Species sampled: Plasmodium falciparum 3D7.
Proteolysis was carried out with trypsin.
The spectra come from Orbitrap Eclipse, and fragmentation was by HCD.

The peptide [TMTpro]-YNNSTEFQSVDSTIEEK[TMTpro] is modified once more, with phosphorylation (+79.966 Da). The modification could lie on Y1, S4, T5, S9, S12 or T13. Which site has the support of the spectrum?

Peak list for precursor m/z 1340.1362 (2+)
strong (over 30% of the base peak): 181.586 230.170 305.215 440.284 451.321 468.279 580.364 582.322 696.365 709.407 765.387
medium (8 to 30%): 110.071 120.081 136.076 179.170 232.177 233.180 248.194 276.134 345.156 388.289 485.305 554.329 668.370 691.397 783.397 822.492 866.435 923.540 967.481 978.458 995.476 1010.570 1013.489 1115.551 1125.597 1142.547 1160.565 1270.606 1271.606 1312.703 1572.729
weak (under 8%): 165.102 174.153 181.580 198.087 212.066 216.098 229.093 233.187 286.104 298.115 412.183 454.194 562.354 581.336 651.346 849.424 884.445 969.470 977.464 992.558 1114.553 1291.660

The evidence from y6 at 1010.570 and y7 at 1125.597 fits S9 and not S12. Take b5 at 884.445, b6 at 1013.489 and b7 at 1160.565: this evidence fits S9 and not T5. For y5 at 923.540, y6 at 1010.570 and y7 at 1125.597, S9 gives a match and placement on T13 gives none. So it is S9: [TMTpro]-YNNSTEFQS[Phospho]VDSTIEEK[TMTpro].

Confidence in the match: 98%
Fragment annotation:
| m/z | ion |
|---|---|
| 451.32 | y1 |
| 305.22 | intact tag |
| 468.28 | b1 |
| 709.41 | y3 |
| 580.36 | y2 |
| 696.37 | b3 |
| 582.32 | b2 |
| 440.28 | a1 |
| 765.39 | b4-18 |
| 995.48 | b6-18 |
| 1010.57 | y6 |
| 1125.60 | y7 |
| 822.49 | y4 |
| 1013.49 | b6 |
| 691.40 | y3-18 |
| 1142.55 | b7-18 |
| 120.08 | immonium F |
| 668.37 | a3 |
| 866.44 | b5-18 |
| 1271.61 | b8-18 isotope |
| 136.08 | immonium Y |
| 923.54 | y5 |
| 276.13 | int(FQ) |
| 554.33 | a2 |
| 783.40 | b4 |
| 1270.61 | b8-18 |
| 1160.57 | b7 |
| 562.35 | y2-18 |
| 884.45 | b5 |
| 229.09 | int(NN) |
| 992.56 | y6-18 |